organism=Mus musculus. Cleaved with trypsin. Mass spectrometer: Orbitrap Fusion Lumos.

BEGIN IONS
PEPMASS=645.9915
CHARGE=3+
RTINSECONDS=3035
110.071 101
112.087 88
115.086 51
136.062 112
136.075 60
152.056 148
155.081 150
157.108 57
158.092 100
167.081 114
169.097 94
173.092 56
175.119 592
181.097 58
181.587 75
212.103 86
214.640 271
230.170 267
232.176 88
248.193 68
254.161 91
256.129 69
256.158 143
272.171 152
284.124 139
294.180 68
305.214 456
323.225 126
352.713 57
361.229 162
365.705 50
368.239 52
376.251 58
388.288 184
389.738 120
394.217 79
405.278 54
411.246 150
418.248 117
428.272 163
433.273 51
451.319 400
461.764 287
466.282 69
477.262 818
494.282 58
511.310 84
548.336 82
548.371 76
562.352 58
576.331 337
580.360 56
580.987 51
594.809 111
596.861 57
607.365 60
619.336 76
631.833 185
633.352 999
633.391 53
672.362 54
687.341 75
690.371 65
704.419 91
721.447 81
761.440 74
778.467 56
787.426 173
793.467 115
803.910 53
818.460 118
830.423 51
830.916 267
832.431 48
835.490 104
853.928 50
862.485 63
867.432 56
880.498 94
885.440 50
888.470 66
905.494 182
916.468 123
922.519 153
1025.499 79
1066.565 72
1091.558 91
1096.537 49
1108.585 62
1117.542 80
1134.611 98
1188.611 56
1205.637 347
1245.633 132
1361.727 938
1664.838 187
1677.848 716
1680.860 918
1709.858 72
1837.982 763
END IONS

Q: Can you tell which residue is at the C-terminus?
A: Arginine, symbol R.

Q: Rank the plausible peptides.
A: {"[TMTpro]-GDVGPGESGGPLT[Phospho]PRR": "very strong, 99%"}

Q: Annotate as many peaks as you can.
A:
m/z 175.119: y1
m/z 428.272: y3
m/z 214.640: y3++
m/z 477.262: b2
m/z 576.331: b3
m/z 633.352: b4
m/z 787.426: b6
m/z 916.468: b7
m/z 1117.542: b10
m/z 157.108: y1-H2O
m/z 158.092: y1-NH3
m/z 411.246: y3-NH3
m/z 511.310: y4-H3PO4
m/z 256.158: y4-H3PO4++
m/z 721.447: y6-H3PO4
m/z 361.229: y6-H3PO4++
m/z 778.467: y7-H3PO4
m/z 389.738: y7-H3PO4++
m/z 835.490: y8-H3PO4
m/z 418.248: y8-H3PO4++
m/z 922.519: y9-H3PO4
m/z 461.764: y9-H3PO4++
m/z 1108.585: y11-H3PO4
m/z 1205.637: y12-H3PO4
m/z 631.833: y13-H3PO4++
m/z 1361.727: y14-H3PO4
m/z 832.431: b15-H3PO4++
m/z 548.336: a3
m/z 888.470: a7
m/z 155.081: GP internal
m/z 212.103: GPG internal
m/z 254.161: PR internal
m/z 284.124: PGE internal
m/z 112.087: immonium R-NH3
m/z 305.214: cleaved tag